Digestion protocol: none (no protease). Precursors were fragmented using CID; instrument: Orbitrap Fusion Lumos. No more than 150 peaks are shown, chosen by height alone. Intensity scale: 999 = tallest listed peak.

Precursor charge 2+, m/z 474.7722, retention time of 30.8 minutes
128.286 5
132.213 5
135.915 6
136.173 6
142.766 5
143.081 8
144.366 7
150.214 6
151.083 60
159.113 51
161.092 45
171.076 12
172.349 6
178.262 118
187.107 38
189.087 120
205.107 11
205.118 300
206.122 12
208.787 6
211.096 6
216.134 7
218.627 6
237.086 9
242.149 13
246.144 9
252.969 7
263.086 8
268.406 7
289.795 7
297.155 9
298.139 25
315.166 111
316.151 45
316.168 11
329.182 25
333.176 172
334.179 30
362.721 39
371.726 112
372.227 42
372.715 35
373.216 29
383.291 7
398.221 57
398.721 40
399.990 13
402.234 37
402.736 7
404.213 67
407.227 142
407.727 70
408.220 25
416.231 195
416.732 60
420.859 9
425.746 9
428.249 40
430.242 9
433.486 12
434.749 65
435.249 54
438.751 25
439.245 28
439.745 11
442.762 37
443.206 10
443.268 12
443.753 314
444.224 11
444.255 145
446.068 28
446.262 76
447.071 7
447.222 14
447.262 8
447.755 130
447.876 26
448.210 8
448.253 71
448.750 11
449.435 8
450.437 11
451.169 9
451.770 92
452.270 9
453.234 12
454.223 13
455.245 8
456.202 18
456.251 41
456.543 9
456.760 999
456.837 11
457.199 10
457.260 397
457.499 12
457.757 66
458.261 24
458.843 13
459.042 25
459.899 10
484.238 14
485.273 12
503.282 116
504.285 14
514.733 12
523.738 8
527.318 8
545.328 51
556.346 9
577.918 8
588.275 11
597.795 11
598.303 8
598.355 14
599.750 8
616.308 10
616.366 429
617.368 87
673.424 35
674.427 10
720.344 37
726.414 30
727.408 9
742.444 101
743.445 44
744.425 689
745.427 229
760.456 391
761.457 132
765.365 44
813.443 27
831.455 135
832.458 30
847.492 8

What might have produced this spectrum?
TSSKVIQSV
ID confidence: 0.99

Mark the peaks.
161.092  a2
171.076  b2-H2O
187.107  y2-H2O
189.087  b2
205.118  y2
206.122  y2 isotope
216.134  internal-SK
242.149  internal-IQ
315.166  y3-H2O
316.151  y3-NH3
316.168  y3-H2O isotope
329.182  internal-IQS
333.176  y3
334.179  y3 isotope
371.726  y7-H2O²⁺
372.227  y7-H2O²⁺ isotope
372.715  b7²⁺
373.216  b7²⁺ isotope
402.234  internal-SSKV
404.213  b4
407.227  b8-H2O²⁺
407.727  b8-H2O²⁺ isotope
416.231  b8²⁺
416.732  b8²⁺ isotope
428.249  y4-H2O
446.262  y4
447.262  y4 isotope
485.273  b5-H2O
503.282  b5
504.285  b5 isotope
527.318  y5-H2O
545.328  y5
598.355  b6-H2O
616.366  b6
617.368  b6 isotope
673.424  y6
674.427  y6 isotope
726.414  b7-H2O
742.444  y7-H2O
743.445  y7-H2O isotope
744.425  b7
745.427  b7 isotope
760.456  y7
761.457  y7 isotope
813.443  b8-H2O
831.455  b8
832.458  b8 isotope
847.492  y8

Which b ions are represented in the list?
b2, b4, b5, b6, b7 and b8.

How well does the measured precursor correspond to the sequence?
Error +1.1 ppm vs. calculated m/z 474.7717.

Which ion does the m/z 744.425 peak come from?
You are looking at b7 at m/z 744.425, which corresponds to the first 7 residues (TSSKVIQ), charge 1+.

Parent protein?
Cyclin-G-associated kinase (GAK, O14976), residues 392 to 400.